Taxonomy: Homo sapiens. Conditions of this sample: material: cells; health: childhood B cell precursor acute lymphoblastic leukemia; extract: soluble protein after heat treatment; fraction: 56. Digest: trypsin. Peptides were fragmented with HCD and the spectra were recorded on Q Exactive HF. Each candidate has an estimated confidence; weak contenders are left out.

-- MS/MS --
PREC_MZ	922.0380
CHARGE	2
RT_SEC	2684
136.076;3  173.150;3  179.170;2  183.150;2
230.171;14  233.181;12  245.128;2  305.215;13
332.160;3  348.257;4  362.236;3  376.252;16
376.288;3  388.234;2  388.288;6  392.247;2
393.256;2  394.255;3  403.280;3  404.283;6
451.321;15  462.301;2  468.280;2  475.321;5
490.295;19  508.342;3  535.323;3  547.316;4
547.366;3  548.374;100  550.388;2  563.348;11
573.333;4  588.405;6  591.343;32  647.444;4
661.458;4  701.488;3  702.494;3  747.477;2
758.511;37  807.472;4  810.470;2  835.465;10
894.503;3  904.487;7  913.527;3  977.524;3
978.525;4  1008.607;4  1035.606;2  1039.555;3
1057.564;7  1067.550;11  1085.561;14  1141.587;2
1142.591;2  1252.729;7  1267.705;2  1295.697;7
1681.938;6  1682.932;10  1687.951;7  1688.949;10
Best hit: (tmtpro)-ANTPFSYPLPK(tmtpro) 0.99
Modifications: a TMTpro tag on the N-terminus and a TMTpro tag on K11
Monoisotopic mass: 1842.0537 Da
Mass error: +4.2 ppm
Backbone bonds with an ion: 8 of 10
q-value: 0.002
Species: Homo sapiens
Observed mass: 1842.061 Da
Ion assignments:
* 451.321 = y1 +K(tmtpro)
* 548.374 = y2 +P
* 661.458 = y3 +L
* 758.511 = y4 +P
* 1008.607 = y6 +SY
* 1252.729 = y8 +PF
* 376.252 = b1 +(tmtpro)-A
* 490.295 = b2 +N
* 591.343 = b3 +T
* 835.465 = b5 +PF
* 1085.561 = b7 +SY
* 1295.697 = b9 +PL
* 573.333 = b3-H2O
* 904.487 = b6-H2O
* 1067.550 = b7-H2O
* 348.257 = a1
* 462.301 = a2
* 563.348 = a3
* 807.472 = a5
* 1057.564 = a7
* 1267.705 = a9
* 913.527 = parent-NH3^2
* 245.128 = int. PF
* 332.160 = int. PFS
* 136.076 = immonium Y
* 305.215 = tag ion